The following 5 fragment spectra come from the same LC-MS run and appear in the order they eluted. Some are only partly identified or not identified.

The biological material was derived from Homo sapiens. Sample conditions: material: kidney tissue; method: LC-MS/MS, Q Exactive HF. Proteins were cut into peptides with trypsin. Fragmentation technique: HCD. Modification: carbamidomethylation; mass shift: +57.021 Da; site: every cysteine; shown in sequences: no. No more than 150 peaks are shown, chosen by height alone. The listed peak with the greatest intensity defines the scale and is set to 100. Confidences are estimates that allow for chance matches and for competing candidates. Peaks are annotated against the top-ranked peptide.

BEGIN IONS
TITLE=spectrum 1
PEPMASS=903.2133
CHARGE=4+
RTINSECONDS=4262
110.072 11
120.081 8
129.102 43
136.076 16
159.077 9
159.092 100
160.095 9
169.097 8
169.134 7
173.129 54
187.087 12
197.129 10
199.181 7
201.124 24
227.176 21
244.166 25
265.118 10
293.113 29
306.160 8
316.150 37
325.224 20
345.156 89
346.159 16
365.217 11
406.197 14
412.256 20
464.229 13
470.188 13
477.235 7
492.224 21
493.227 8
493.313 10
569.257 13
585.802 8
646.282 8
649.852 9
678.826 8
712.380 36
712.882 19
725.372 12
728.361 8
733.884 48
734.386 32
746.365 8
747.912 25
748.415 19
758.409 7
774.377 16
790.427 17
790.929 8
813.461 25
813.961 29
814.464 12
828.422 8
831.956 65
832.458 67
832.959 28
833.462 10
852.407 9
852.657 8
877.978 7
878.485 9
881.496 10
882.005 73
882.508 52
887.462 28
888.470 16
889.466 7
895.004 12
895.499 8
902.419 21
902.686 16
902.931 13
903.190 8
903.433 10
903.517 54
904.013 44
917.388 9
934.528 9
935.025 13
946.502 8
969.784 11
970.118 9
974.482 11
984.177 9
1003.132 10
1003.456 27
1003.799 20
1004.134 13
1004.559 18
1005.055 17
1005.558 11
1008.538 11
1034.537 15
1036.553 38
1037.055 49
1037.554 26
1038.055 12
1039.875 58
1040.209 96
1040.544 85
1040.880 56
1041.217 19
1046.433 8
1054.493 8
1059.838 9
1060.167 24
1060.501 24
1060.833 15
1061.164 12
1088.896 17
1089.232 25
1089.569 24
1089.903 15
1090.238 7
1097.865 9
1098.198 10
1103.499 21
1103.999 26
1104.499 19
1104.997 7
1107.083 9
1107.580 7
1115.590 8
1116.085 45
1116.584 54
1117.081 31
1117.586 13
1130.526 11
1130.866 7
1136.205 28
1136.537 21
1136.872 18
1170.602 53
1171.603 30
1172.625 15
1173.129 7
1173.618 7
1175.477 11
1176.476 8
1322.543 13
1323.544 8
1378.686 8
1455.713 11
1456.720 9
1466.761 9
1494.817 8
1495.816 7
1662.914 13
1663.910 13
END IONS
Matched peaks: 120.081: Imm-F, 129.102: y1-18, 136.076: Imm-Y, 159.077: b2, 159.092: Imm-W, 160.095: Imm-W isotope, 244.166: y2, 325.224: internal PVK, 345.156: b3, 346.159: b3 isotope, 365.217: internal VPAP, 412.256: y4, 464.229: a4, 470.188: internal PENE, 492.224: b4, 493.227: b4 isotope, 493.313: internal PAPVK, 569.257: internal PENEV, 585.802: y12(2+), 646.282: internal PANYAE, 649.852: y13(2+), 747.912: y15(2+), 748.415: y15(2+) isotope, 758.409: y8, 831.956: y17(2+), 832.458: y17(2+) isotope, 832.959: y17(2+) 2nd isotope, 833.462: y17(2+) 3rd isotope, 881.496: y18(2+), 882.005: y18(2+) isotope, 882.508: y18(2+) 2nd isotope, 974.482: y10, 1039.875: y30(3+), 1040.209: y30(3+) isotope, 1040.544: y30(3+) 2nd isotope, 1040.880: y30(3+) 3rd isotope, 1088.896: y31(3+), 1089.232: y31(3+) isotope, 1089.569: y31(3+) 2nd isotope, 1089.903: y31(3+) 3rd isotope, 1107.083: y22-18(2+), 1107.580: y22-18(2+) isotope, 1116.085: y22(2+), 1116.584: y22(2+) isotope, 1117.081: y22(2+) 2nd isotope, 1117.586: y22(2+) 3rd isotope, 1170.602: y12, 1171.603: y12 isotope, 1172.625: y23(2+), 1173.129: y23(2+) isotope, 1378.686: b12, 1466.761: y28-17(2+), 1494.817: y15, 1495.816: y15 isotope, 1662.914: y17, 1663.910: y17 isotope
Suggested sequence: TGWFPANYAEKIPENEVPAPVKPVTDSTSAPAPK picked at isotope +1
Posterior probability: 90%
Looks chimeric with: TVDLGLTGNHGVVHPSLADSANKFEENTYCFGR (4+, m/z 902.18): 201.124: b2, 316.150: b3, 1046.433: y8, 1175.477: y9, 1322.543: y10

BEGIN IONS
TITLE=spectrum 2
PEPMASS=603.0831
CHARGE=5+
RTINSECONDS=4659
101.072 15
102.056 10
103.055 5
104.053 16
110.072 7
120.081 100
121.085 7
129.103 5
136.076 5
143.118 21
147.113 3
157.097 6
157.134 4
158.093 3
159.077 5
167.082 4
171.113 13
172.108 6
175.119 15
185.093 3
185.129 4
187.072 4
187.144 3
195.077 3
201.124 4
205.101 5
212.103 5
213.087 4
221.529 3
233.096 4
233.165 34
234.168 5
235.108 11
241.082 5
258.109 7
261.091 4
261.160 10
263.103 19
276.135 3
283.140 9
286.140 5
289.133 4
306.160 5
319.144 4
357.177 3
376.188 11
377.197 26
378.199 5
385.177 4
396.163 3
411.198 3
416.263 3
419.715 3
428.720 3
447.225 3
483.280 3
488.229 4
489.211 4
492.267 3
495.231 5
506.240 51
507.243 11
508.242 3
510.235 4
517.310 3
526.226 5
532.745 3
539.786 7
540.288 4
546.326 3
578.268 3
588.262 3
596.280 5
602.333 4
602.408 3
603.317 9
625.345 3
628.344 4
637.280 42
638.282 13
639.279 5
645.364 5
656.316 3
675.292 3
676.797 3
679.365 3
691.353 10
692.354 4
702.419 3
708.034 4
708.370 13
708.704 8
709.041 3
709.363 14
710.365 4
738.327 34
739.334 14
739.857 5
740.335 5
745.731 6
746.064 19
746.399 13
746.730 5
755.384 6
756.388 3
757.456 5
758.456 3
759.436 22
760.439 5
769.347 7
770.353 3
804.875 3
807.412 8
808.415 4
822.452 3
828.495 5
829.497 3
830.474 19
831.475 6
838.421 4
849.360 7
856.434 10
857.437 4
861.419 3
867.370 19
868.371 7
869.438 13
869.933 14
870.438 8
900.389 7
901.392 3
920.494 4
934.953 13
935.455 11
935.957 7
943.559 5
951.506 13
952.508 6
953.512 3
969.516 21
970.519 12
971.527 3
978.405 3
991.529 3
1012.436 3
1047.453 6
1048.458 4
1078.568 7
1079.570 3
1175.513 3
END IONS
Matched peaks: 101.072: Imm-Q, 102.056: Imm-E, 104.053: Imm-M, 110.072: Imm-H, 120.081: Imm-F, 121.085: Imm-F isotope, 158.093: y1-17, 175.119: y1, 201.124: internal LS, 205.101: internal TM-28, 233.096: internal TM, 233.165: a2, 234.168: a2 isotope, 258.109: internal QE, 261.091: internal ME, 261.160: b2, 276.135: internal FQ, 283.140: internal PGQ, 289.133: y2-17, 306.160: y2, 319.144: y5(2+), 377.197: y3, 378.199: y3 isotope, 396.163: internal SNGH, 411.198: internal PGQQ, 419.715: b8-18(2+), 428.720: b8(2+), 488.229: y4-18, 489.211: y4-17, 506.240: y4, 507.243: y4 isotope, 508.242: y4 2nd isotope, 526.226: internal PGQQD, 637.280: y5, 638.282: y5 isotope, 656.316: b6, 738.327: y6, 739.334: y6 isotope, 740.335: y6 2nd isotope, 755.384: b7, 756.388: b7 isotope, 838.421: b8-18, 849.360: y7-18, 856.434: b8, 857.437: b8 isotope, 867.370: y7, 868.371: y7 isotope, 869.438: b16(2+), 869.933: b16(2+) isotope, 870.438: b16(2+) 2nd isotope, 934.953: b17(2+), 935.455: b17(2+) isotope, 935.957: b17(2+) 2nd isotope, 951.506: b9-18, 952.508: b9-18 isotope, 953.512: b9-18 2nd isotope, 969.516: b9, 970.519: b9 isotope, 971.527: b9 2nd isotope, 978.405: y8-17, 1012.436: y17-18(2+)
Suggested sequence: FLSNGHVTIPGQQDKDMFQETMEAMR picked at isotope +1
Posterior probability: 90%

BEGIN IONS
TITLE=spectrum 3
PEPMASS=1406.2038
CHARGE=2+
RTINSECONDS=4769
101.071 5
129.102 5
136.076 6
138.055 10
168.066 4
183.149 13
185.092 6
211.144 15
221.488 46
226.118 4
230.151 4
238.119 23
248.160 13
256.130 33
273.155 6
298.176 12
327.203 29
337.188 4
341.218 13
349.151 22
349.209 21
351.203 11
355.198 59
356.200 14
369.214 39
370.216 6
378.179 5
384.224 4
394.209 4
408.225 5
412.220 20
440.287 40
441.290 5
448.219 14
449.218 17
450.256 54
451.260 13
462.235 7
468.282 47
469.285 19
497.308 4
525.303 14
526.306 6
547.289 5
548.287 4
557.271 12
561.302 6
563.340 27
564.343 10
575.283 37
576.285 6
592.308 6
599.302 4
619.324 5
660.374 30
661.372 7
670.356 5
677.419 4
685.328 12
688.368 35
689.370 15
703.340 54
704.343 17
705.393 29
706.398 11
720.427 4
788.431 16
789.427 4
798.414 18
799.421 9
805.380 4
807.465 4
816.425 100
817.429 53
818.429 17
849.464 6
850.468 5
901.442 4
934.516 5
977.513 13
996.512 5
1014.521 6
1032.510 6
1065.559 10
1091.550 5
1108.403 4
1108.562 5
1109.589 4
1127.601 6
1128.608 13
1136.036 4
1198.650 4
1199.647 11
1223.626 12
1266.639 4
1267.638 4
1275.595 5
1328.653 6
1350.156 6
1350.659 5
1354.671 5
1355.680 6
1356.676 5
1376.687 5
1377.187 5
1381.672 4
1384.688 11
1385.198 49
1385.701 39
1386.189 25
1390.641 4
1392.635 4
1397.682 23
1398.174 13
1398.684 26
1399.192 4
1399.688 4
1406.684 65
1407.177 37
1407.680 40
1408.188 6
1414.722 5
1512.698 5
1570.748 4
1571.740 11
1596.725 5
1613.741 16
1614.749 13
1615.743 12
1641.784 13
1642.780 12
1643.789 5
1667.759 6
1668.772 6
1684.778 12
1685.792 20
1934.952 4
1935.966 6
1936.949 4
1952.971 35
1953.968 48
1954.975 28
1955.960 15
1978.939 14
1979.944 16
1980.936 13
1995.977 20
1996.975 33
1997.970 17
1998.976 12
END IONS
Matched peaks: 101.071: Imm-Q, 129.102: y1-18, 136.076: Imm-Y, 183.149: a2, 211.144: b2, 230.151: y2-18, 238.119: internal PSA-18, 248.160: y2, 256.130: internal PSA, 298.176: b3, 341.218: a4, 349.151: internal GYQ, 349.209: y3, 351.203: b4-18, 355.198: internal PSAV, 356.200: internal PSAV isotope, 369.214: b4, 370.216: b4 isotope, 412.220: internal PSAVG, 440.287: a5, 441.290: a5 isotope, 448.219: internal VGYQ, 450.256: y4, 451.260: y4 isotope, 468.282: b5, 469.285: b5 isotope, 497.308: a6, 525.303: b6, 526.306: b6 isotope, 563.340: y5, 564.343: y5 isotope, 575.283: internal PSAVGY, 576.285: internal PSAVGY isotope, 599.302: internal PTLATD, 660.374: a7, 661.372: a7 isotope, 670.356: b7-18, 688.368: b7, 689.370: b7 isotope, 720.427: y6, 788.431: a8, 798.414: b8-18, 799.421: b8-18 isotope, 816.425: b8, 817.429: b8 isotope, 818.429: b8 2nd isotope, 849.464: y7, 850.468: y7 isotope, 996.512: b10-18, 1014.521: b10, 1091.550: y9-17, 1108.562: y9, 1109.589: b11-18, 1127.601: b11, 1198.650: b12, 1266.639: y11, 1267.638: y11 isotope, 1397.682: y12, 1398.684: y12 isotope, 1399.688: y12 2nd isotope, 1414.722: b14, 1512.698: y13, 1596.725: y14-17, 1613.741: y14, 1614.749: y14 isotope, 1615.743: y14 2nd isotope, 1667.759: y15-17, 1668.772: y15-17 isotope, 1684.778: y15, 1685.792: y15 isotope, 1978.939: y18-17, 1979.944: y18-17 isotope, 1980.936: y18-17 2nd isotope, 1995.977: y18, 1996.975: y18 isotope, 1997.970: y18 2nd isotope, 1998.976: y18 3rd isotope
Suggested sequence: IPSAVGYQPTLATDMGTMQER(cit)ITTTK
Posterior probability: 80%
Alternative assignments: IPSAVGYQPTLATDMGTMQ(deam)ERITTTK (20%)

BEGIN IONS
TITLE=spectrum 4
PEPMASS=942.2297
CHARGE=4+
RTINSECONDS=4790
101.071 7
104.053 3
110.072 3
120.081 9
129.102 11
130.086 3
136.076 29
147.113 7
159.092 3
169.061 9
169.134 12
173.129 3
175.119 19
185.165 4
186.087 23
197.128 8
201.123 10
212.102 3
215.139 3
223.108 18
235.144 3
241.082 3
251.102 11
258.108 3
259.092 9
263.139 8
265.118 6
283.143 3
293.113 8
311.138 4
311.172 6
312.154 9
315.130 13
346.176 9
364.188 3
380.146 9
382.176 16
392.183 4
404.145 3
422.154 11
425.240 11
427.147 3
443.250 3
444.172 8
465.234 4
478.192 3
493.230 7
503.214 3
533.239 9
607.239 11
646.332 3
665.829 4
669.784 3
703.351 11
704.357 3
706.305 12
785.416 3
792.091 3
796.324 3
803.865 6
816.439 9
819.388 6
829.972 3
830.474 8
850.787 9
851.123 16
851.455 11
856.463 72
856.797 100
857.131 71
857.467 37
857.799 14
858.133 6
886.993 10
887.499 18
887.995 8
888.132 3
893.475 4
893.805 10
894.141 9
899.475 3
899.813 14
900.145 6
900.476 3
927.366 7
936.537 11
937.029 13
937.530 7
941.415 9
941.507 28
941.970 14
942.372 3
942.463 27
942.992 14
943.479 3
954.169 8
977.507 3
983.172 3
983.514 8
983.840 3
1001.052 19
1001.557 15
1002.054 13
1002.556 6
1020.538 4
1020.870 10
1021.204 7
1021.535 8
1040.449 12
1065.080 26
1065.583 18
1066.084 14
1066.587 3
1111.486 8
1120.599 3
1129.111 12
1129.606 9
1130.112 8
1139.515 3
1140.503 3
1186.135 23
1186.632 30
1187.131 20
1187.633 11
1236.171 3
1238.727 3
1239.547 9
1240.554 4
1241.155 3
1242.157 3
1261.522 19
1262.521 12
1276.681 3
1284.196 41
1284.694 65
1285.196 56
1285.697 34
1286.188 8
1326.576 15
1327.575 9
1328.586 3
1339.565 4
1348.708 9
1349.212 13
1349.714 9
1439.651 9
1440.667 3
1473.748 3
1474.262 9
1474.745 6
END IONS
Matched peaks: 101.071: Imm-Q, 104.053: Imm-M, 136.076: Imm-Y, 169.061: b2-17, 169.134: internal PV-28, 173.129: internal LS-28, 175.119: y1, 186.087: b2, 197.128: internal PV, 201.123: internal LS, 223.108: internal SY-28, 235.144: internal YV-28, 241.082: internal EE-18, 251.102: internal SY, 258.108: internal QE, 259.092: internal EE, 263.139: internal YV, 265.118: internal YT, 293.113: internal EY, 311.172: internal PVN, 315.130: b3, 346.176: internal LSY-18, 364.188: internal LSY, 380.146: internal SYE, 392.183: internal EYV, 404.145: internal EEY-18, 422.154: internal EEY, 427.147: b4-17, 444.172: b4, 493.230: internal LSYE, 607.239: b5, 646.332: y5, 703.351: y6, 704.357: y6 isotope, 706.305: b6, 816.439: y7, 819.388: b7, 829.972: y14(2+), 830.474: y14(2+) isotope, 856.463: y22(3+), 856.797: y22(3+) isotope, 857.131: y22(3+) 2nd isotope, 857.467: y22(3+) 3rd isotope, 886.993: y15(2+), 887.499: y15(2+) isotope, 887.995: y15(2+) 2nd isotope, 899.475: y23(3+), 899.813: y23(3+) isotope, 900.145: y23(3+) 2nd isotope, 900.476: y23(3+) 3rd isotope, 936.537: y16(2+), 1001.052: y17(2+), 1001.557: y17(2+) isotope, 1002.054: y17(2+) 2nd isotope, 1002.556: y17(2+) 3rd isotope, 1020.538: y26(3+), 1020.870: y26(3+) isotope, 1021.204: y26(3+) 2nd isotope, 1021.535: y26(3+) 3rd isotope, 1065.080: y18(2+), 1065.583: y18(2+) isotope, 1066.084: y18(2+) 2nd isotope, 1066.587: y18(2+) 3rd isotope, 1120.599: y19-17(2+), 1129.111: y19(2+), 1129.606: y19(2+) isotope, 1130.112: y19(2+) 2nd isotope, 1186.135: y20(2+), 1186.632: y20(2+) isotope, 1187.131: y20(2+) 2nd isotope, 1187.633: y20(2+) 3rd isotope, 1238.727: y11, 1284.196: y22(2+), 1284.694: y22(2+) isotope, 1285.196: y22(2+) 2nd isotope, 1285.697: y22(2+) 3rd isotope, 1348.708: y23(2+), 1349.212: y23(2+) isotope, 1349.714: y23(2+) 2nd isotope, 1473.748: y25(2+), 1474.262: y25(2+) isotope
Suggested sequence: GQEEYVLSYEPVNQQEVNYTRPVIILGPMKDR picked at isotope +1
Posterior probability: 90%

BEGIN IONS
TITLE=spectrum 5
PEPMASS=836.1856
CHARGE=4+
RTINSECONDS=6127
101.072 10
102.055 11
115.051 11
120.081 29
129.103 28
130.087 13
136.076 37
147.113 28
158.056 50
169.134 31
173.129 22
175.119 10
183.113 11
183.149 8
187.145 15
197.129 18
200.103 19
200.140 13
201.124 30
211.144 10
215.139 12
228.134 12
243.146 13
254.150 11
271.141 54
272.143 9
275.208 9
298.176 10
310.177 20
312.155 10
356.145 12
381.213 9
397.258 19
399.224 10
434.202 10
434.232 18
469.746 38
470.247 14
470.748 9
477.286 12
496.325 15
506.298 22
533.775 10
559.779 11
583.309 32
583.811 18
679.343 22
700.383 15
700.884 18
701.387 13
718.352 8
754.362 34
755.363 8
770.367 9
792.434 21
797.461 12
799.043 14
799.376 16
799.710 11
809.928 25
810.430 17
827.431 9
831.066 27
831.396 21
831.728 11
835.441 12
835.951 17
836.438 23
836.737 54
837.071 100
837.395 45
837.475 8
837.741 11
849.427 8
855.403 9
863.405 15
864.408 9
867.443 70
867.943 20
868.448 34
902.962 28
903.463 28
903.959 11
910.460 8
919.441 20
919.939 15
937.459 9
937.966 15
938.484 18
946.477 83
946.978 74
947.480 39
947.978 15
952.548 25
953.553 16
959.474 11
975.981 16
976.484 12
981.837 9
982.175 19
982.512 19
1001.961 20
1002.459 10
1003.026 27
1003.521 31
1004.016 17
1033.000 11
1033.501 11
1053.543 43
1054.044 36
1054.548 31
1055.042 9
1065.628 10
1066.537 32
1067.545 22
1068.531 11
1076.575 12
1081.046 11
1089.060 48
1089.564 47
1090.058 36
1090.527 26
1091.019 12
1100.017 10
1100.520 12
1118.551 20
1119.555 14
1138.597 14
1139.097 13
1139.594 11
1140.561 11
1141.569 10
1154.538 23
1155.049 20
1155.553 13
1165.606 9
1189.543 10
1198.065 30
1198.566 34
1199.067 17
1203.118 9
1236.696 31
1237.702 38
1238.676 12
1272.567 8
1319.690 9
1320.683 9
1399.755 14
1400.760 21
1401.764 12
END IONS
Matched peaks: 101.072: Imm-Q, 102.055: Imm-E, 129.103: y1-18, 130.087: y1-17, 147.113: y1, 169.134: a2, 197.129: b2, 275.208: y2, 298.176: b3, 356.145: internal PEE, 381.213: b4-18, 399.224: b4, 477.286: y4, 679.343: y6, 754.362: b7, 755.363: b7 isotope, 792.434: y7, 809.928: y15(2+), 810.430: y15(2+) isotope, 867.443: b8, 868.448: b8 isotope, 902.962: y17(2+), 903.463: y17(2+) isotope, 903.959: y17(2+) 2nd isotope, 937.966: y18-17(2+), 938.484: b9, 946.477: y18(2+), 946.978: y18(2+) isotope, 947.480: y18(2+) 2nd isotope, 947.978: y18(2+) 3rd isotope, 981.837: y28(3+), 982.175: y28(3+) isotope, 982.512: y28(3+) 2nd isotope, 1003.026: y19(2+), 1003.521: y19(2+) isotope, 1004.016: y19(2+) 2nd isotope, 1053.543: y20(2+), 1054.044: y20(2+) isotope, 1054.548: y20(2+) 2nd isotope, 1055.042: y20(2+) 3rd isotope, 1066.537: b10, 1067.545: b10 isotope, 1068.531: b21-17(2+), 1076.575: y10, 1089.060: y21(2+), 1089.564: y21(2+) isotope, 1090.058: y21(2+) 2nd isotope, 1138.597: y22(2+), 1139.097: y22(2+) isotope, 1139.594: y22(2+) 2nd isotope, 1165.606: b11, 1319.690: b13-18, 1320.683: b13-18 isotope
Suggested sequence: PVTTPEEIAQVATISAN(deam)GDKEIGNIISDAMKK
Posterior probability: 99%
Precursor error: +1.8 ppm